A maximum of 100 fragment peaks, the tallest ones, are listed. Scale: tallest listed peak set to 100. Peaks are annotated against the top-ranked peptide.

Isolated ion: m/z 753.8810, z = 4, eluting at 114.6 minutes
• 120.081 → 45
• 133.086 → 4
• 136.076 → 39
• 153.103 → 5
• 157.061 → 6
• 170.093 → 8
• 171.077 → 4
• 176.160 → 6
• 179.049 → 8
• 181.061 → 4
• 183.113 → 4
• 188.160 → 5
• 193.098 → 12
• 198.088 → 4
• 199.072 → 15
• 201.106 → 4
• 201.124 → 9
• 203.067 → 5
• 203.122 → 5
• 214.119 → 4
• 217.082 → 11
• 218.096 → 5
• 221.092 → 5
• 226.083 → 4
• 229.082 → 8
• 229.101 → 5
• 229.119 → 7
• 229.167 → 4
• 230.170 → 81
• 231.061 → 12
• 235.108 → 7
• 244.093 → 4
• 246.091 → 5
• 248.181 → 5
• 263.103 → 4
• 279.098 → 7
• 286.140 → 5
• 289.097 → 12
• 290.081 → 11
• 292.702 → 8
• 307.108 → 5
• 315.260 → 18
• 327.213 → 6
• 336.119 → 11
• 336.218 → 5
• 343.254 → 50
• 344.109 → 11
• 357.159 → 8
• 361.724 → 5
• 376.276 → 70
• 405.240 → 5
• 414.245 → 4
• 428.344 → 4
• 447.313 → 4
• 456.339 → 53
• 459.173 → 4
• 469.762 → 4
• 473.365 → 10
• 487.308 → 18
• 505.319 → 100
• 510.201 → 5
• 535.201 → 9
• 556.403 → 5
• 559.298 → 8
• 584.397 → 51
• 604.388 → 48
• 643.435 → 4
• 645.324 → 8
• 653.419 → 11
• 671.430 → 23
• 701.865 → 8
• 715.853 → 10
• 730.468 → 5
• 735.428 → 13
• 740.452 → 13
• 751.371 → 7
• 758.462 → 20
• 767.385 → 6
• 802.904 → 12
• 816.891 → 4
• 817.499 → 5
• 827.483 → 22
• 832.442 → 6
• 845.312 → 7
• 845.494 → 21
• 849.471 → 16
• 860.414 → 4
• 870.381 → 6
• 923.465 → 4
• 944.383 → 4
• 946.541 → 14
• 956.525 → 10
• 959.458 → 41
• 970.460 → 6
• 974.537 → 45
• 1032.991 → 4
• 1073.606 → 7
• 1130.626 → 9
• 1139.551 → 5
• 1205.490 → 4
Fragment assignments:
376.276 y1 +K[TMT6plex]
505.319 y2 +E
604.388 y3 +V
735.428 y4 +M
849.471 y5 +N
645.324 y9^2
701.865 y10^2 +L
767.385 y11^2 +M
802.904 y12^2 +A
860.414 y13^2 +D
970.460 y15^2 +GY
343.254 b1 +[TMT6plex]-I
456.339 b2 +L
584.397 b3 +Q
671.430 b4 +S
758.462 b5 +S
845.494 b6 +S
974.537 b7 +E
1073.606 b8 +V
1130.626 b9 +G
487.308 y2-H2O
832.442 y5-NH3
653.419 b4-H2O
740.452 b5-H2O
827.483 b6-H2O
956.525 b7-H2O
315.260 a1
428.344 a2
556.403 a3
643.435 a4
730.468 a5
817.499 a6
946.541 a7
193.098 internal GY-CO
199.072 internal SE-H2O
201.124 internal EV-CO
214.119 internal VN
217.082 internal SE
218.096 internal NM-CO
221.092 internal GY
229.119 internal EV
246.091 internal NM
279.098 internal YD
286.140 internal EVG
336.119 internal GYD
120.081 F immonium
136.076 Y immonium
230.170 cleaved tag
Candidate peptides:
- [TMT6plex]-ILQSSSEVGYDAMLGDFVNMVEK[TMT6plex] with a sodium ion in place of a proton (+21.982 Da) (unlocalised) - 0.90

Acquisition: The sample material stems from Mus musculus. Experimental condition: material: liver. Protease used: trypsin. The instrument in this experiment was Q Exactive HF.